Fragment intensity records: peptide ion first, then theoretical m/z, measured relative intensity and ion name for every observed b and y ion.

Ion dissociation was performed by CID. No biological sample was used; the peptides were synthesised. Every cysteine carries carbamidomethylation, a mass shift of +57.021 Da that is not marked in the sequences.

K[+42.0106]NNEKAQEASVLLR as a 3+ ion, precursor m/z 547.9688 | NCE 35
mz 175.119 intens 5 y1;
mz 200.103 intens 3 b3²⁺;
mz 288.203 intens 36 y2;
mz 294.197 intens 1 y5²⁺;
mz 328.672 intens 11 b5²⁺;
mz 329.716 intens 3 y6²⁺;
mz 364.190 intens 14 b6²⁺;
mz 394.237 intens 5 y7²⁺;
mz 401.287 intens 62 y3;
mz 428.220 intens 34 b7²⁺;
mz 458.267 intens 15 y8²⁺;
mz 492.741 intens 70 b8²⁺;
mz 493.785 intens 10 y9²⁺;
mz 500.355 intens 39 y4;
mz 528.241 intens 100 b4;
mz 557.833 intens 1 y10²⁺;
mz 571.775 intens 37 b10²⁺;
mz 587.388 intens 88 y5;
mz 621.310 intens 32 b11²⁺;
mz 622.354 intens 1 y11²⁺;
mz 656.336 intens 18 b5;
mz 658.425 intens 49 y6;
mz 677.852 intens 48 b12²⁺;
mz 679.375 intens 4 y12²⁺;
mz 727.373 intens 24 b6;
mz 734.394 intens 21 b13²⁺;
mz 787.467 intens 30 y7;
mz 855.432 intens 11 b7;
mz 915.526 intens 5 y8;
mz 984.474 intens 3 b8;
mz 986.563 intens 2 y9

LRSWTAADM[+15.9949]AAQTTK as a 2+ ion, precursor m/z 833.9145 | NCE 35
mz 349.208 intens 10 y3;
mz 548.304 intens 10 y5;
mz 715.389 intens 20 b6;
mz 766.376 intens 60 y7;
mz 786.426 intens 40 b7;
mz 901.453 intens 100 b8;
mz 1190.562 intens 20 b11;
mz 1318.621 intens 20 b12

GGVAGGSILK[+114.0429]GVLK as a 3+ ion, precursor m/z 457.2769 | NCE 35
mz 147.113 intens 1 y1;
mz 214.119 intens 16 b3;
mz 260.197 intens 2 y2;
mz 285.156 intens 13 b4;
mz 329.716 intens 4 y5²⁺;
mz 342.177 intens 2 b5;
mz 386.258 intens 4 y6²⁺;
mz 416.287 intens 5 y4;
mz 442.800 intens 2 y7²⁺;
mz 477.772 intens 1 b10²⁺;
mz 486.231 intens 2 b7;
mz 514.827 intens 9 y9²⁺;
mz 543.338 intens 69 y10²⁺;
mz 555.817 intens 1 b12²⁺;
mz 578.856 intens 100 y11²⁺;
mz 599.315 intens 1 b8;
mz 628.390 intens 19 y12²⁺;
mz 658.425 intens 2 y5;
mz 712.399 intens 1 b9;
mz 771.509 intens 1 y6

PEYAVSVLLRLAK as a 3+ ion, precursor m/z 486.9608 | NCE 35
mz 147.113 intens 2 y1;
mz 218.150 intens 1 y2;
mz 227.103 intens 17 b2;
mz 300.713 intens 2 y5²⁺;
mz 331.234 intens 2 y3;
mz 357.255 intens 9 y6²⁺;
mz 390.166 intens 6 b3;
mz 406.789 intens 5 y7²⁺;
mz 450.305 intens 14 y8²⁺;
mz 461.203 intens 8 b4;
mz 499.840 intens 13 y9²⁺;
mz 535.358 intens 16 y10²⁺;
mz 560.271 intens 5 b5;
mz 564.824 intens 27 b10²⁺;
mz 600.419 intens 48 y5;
mz 616.890 intens 100 y11²⁺;
mz 621.366 intens 9 b11²⁺;
mz 647.304 intens 6 b6;
mz 656.885 intens 5 b12²⁺;
mz 681.411 intens 97 y12²⁺;
mz 713.503 intens 15 y6;
mz 746.372 intens 3 b7;
mz 812.572 intens 3 y7;
mz 859.456 intens 2 b8;
mz 899.604 intens 5 y8